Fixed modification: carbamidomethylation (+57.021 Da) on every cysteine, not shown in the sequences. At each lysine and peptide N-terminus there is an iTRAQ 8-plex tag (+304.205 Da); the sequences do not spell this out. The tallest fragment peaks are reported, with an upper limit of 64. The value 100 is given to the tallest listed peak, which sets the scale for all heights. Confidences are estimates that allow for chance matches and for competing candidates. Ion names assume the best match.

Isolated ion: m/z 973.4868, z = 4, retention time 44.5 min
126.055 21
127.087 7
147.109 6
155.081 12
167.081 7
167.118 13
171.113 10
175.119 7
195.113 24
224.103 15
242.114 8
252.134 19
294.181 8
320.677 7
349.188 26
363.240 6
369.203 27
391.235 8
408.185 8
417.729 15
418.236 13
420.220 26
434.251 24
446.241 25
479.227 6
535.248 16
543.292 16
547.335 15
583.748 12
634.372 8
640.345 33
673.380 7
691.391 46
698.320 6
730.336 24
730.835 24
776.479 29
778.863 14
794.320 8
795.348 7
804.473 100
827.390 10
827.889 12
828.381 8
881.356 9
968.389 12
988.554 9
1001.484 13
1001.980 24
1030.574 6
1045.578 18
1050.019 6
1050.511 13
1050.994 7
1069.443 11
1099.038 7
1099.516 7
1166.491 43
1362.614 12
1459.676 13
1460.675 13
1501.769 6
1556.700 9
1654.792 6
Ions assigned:
175.119,y1 +R
420.220,y4 +SAS
535.248,y5 +D
794.320,y8 +GSD
881.356,y9 +S
968.389,y10 +S
1069.443,y11 +T
1166.491,y12 +P
583.748,y12^2
1362.614,y14 +PV
1459.676,y15 +P
730.336,y15^2
1556.700,y16 +P
778.863,y16^2
827.390,y17^2 +P
1001.484,y21^2
1050.019,y22^2 +P
434.251,b1 +E
547.335,b2 +L
634.372,b3 +S
691.391,b4 +G
804.473,b5 +L
988.554,b7 +PS
1045.578,b8 +G
1501.769,b14
673.380,b4-18
776.479,a5
127.087,int. GP-28
155.081,int. GP
167.118,int. PP-28
171.113,int. GL
195.113,int. PP
224.103,int. PSG-18
242.114,int. PSG
252.134,int. GPP
294.181,int. PPV
349.188,int. GPPP
391.235,int. PPPV
446.241,int. PPPPG
543.292,int. PPPPPG
730.835,y15^2 isotope
827.889,y17^2 isotope
1001.980,y21^2 isotope
1460.675,y15 isotope
Putative peptide: ELSGLPSGPSAGSGPPPPPPGPPPPPVPTSSGSDDSASR 99%
Modified residues: only the fixed ones
Calculated monoisotopic mass: 3889.9277 Da
Share of listed intensity explained: 78%
Cleavages seen: 22 of 38
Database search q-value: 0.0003
Stretches of unproven order: P6-S7, P9-G14, P19-P22, P26-V27, G32-D34, S36-S38

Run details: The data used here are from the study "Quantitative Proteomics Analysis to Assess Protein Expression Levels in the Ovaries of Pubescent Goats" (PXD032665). The analysed material came from Capra hircus. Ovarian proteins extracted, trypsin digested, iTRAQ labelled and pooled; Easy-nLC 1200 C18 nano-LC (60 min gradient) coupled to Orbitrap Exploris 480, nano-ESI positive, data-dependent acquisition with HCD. Sample conditions: strain: Anhui white goat; material: ovary; itraq mix: prepubertal and pubertal ovaries. Enzymatic digestion was performed using trypsin.